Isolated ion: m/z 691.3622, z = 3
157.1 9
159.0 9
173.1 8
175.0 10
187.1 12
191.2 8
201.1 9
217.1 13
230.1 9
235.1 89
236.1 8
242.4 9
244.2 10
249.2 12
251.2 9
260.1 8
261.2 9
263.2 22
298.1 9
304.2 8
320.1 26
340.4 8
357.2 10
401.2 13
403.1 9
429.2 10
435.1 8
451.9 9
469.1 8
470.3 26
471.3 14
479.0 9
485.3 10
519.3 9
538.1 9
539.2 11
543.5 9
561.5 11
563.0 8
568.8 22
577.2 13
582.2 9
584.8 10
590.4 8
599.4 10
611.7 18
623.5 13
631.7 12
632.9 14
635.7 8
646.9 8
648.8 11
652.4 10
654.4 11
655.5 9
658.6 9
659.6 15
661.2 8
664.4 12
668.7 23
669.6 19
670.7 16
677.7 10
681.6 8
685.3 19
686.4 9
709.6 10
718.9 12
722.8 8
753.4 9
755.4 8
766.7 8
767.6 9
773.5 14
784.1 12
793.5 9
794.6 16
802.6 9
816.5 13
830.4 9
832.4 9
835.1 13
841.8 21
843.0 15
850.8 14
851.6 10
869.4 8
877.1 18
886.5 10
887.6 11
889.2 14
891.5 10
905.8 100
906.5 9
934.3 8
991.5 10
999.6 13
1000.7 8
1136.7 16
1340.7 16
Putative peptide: DFGADMVTVHLISTDPLLK
Match confidence: 0.99
Mods: none
Monoisotopic mass: 2071.0660 Da
Mass error: -0.6 ppm
Intensity explained: 32%
Bond coverage: 11 of 18
Source protein: Acetyl-CoA decarbonylase/synthase complex subunit delta (cdhD, F4C0K4)
Precursor neutral mass: 2071.065 Da
Order not fixed by the main ion series: D1-F2, A4-D5, V7-V9, T14-D15, P16-L17, L18-K19
Matched peaks:
- 235.1: a2
- 260.1: y2
- 263.2: b2
- 320.1: b3
- 470.3: y4
- 568.8: y10^2
- 686.4: y6
- 718.9: y13^2
- 755.4: y7-H2O
- 773.5: y7
- 784.1: y14^2
- 869.4: y8-NH3
- 877.1: y16^2
- 886.5: y8
- 905.8: y17^2
- 999.6: y9
- 1000.7: y9+i
- 1136.7: y10

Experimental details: The sample: organism: Ruminiclostridium cellulolyticum + Desulfovibrio vulgaris + Methanospirillum hungatei + Methanosaeta concilii; strain: H10 + Hildenborough + JF-1 + GP6; material: cells (quad-culture cell pellet); medium: modified VM medium with 10 g/L cellulose. Digestion: trypsin. Instrument and fragmentation method: LTQ Orbitrap Elite, HCD. Expect fragment mass errors of up to 0.5 m/z.